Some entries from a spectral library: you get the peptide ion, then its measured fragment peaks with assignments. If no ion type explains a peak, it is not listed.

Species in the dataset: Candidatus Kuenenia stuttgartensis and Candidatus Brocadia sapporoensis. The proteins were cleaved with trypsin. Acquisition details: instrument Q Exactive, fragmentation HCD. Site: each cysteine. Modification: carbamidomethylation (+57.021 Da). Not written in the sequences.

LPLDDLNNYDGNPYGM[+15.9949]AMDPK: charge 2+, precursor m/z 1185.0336
[183.150,195][a2+] [211.145,174][b2+] [226.156,183][y2-H2O+] [244.167,999][y2+]
[318.147,43][internal-PYG] [326.172,218][internal-PLD] [344.147,57][internal-LDD] [359.194,43][y3+]
[439.259,61][b4+] [441.201,269][internal-PLDD] [526.291,74][a5+] [554.285,192][b5+]
[561.273,75][y5+] [639.375,101][a6+] [667.368,41][b6+] [765.339,86][y7+]
[781.415,49][b7+] [895.460,36][b8+] [928.404,38][y8+] [961.447,135][y9-CH4SO+]
[1025.445,103][y9+] [1132.512,56][y11-CH4SO+] [1196.511,50][y11+] [1247.547,40][y12-CH4SO+]
[1311.553,30][y12+] [1344.613,49][b12+]
Match confidence: 98%

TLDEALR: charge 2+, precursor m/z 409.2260
[74.061,192][a1+] [84.045,97][imm E-H2O] [86.097,667][imm L/I] [102.056,42][imm E]
[158.093,44][y1-NH3+] [175.120,207][y1+] [187.145,999][a2+] [215.140,81][b2+]
[245.077,48][internal-DE] [271.177,50][y2-NH3+] [316.115,69][internal-DEA] [359.241,81][y3+]
[488.285,120][y4+] [603.312,319][y5+]
Match confidence: 99%

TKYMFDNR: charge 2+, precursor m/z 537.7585
[84.082,526][imm K-NH3] [120.082,79][imm F] [136.076,156][imm Y] [158.092,44][y1-NH3+]
[175.120,202][y1+] [212.140,154][b2-H2O+] [213.125,49][b2-NH3+] [230.151,356][b2+]
[267.117,88][internal-YM-CO] [272.136,179][y2-NH3+] [289.163,999][y2+] [295.113,81][internal-YM]
[375.204,78][b3-H2O+] [393.215,141][b3+] [404.190,49][y3+] [551.260,178][y4+]
[682.301,344][y5+] [828.337,52][y6-NH3+] [845.365,862][y6+]
Match confidence: 99%

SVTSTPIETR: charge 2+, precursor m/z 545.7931
[86.097,400][imm L/I] [112.088,60][imm R-NH3] [158.093,120][y1-NH3+] [159.113,999][a2+]
[173.129,85][internal-VT-CO] [175.120,222][y1+] [183.114,66][internal-VT-H2O] [183.150,69][internal-PI-CO]
[187.108,367][b2+] [201.124,115][internal-VT] [211.145,83][internal-PI] [276.168,175][y2+]
[288.156,71][b3+] [308.178,92][y5++] [615.349,422][y5+] [716.398,63][y6+]
[803.429,130][y7+] [904.477,258][y8+]
Match confidence: 99%

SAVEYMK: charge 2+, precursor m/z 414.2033
[60.045,187][a1+] [72.082,873][imm V] [84.045,113][imm E-H2O] [84.082,447][imm K-NH3]
[104.054,70][imm M] [129.103,999][y1-H2O+] [130.087,159][y1-NH3+] [131.082,469][a2+]
[136.076,148][imm Y] [147.113,358][y1+] [159.077,198][b2+] [278.154,88][y2+]
[441.216,79][y3+]
Match confidence: 98%

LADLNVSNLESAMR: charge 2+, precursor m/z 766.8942
[157.134,316][a2+] [175.120,638][y1+] [185.129,314][b2+] [300.157,824][b3+]
[343.164,164][internal-DLN] [464.232,285][y4+] [593.276,156][y5+] [706.354,138][y6+]
[820.401,211][y7+] [907.434,999][y8+] [1006.504,384][y9+] [1120.547,445][y10+]
Match confidence: 99%